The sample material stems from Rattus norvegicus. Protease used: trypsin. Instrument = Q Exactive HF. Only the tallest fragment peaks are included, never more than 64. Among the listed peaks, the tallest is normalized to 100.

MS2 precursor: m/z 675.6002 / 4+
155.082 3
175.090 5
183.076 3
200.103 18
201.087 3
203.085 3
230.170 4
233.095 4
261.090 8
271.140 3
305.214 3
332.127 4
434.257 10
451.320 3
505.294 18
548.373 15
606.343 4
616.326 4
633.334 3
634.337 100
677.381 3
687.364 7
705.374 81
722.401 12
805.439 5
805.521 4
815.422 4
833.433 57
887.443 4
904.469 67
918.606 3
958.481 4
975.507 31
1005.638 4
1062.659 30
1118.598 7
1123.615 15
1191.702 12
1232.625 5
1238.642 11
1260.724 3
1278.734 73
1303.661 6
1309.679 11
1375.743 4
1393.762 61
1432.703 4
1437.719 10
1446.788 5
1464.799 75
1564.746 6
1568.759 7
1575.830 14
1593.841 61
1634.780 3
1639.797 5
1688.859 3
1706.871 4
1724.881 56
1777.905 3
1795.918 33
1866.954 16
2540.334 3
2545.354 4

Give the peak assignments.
{"634.337": "b3", "705.374": "b4", "1464.799": "y11", "1278.734": "y9", "904.469": "b6", "1593.841": "y12", "1393.762": "y10", "833.433": "b5", "1724.881": "y13", "1795.918": "y14", "975.507": "b7", "1062.659": "y7", "200.103": "int. AQ", "505.294": "b2", "1866.954": "y15", "548.373": "y2", "1575.830": "y12-H2O", "1191.702": "y8", "434.257": "b1", "261.090": "int. ME", "687.364": "b4-H2O", "175.090": "int. AM-CO", "1446.788": "y11-H2O", "805.439": "a5", "1005.638": "y6", "332.127": "int. AME", "958.481": "b7-NH3", "1375.743": "y10-H2O", "815.422": "b5-H2O", "606.343": "a3", "233.095": "int. ME-CO", "616.326": "b3-H2O", "887.443": "b6-NH3", "1706.871": "y13-H2O", "805.521": "y4", "1777.905": "y14-H2O", "201.087": "int. AE", "203.085": "int. AM", "918.606": "y5", "451.320": "y1", "183.076": "int. AE-H2O", "305.214": "tag ion", "677.381": "a4", "1260.724": "y9-H2O", "271.140": "int. AQA"}

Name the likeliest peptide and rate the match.
[+304.2071]-EAEAQAAMEAN[+0.9840]SEGSLTRPK[+304.2071] (probable)

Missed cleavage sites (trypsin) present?
No, none.

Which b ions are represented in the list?
b1, b2, b3, b4, b5, b6 and b7.

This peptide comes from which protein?
Complexin-1 (Cplx1, P63041), residues 79 to 98.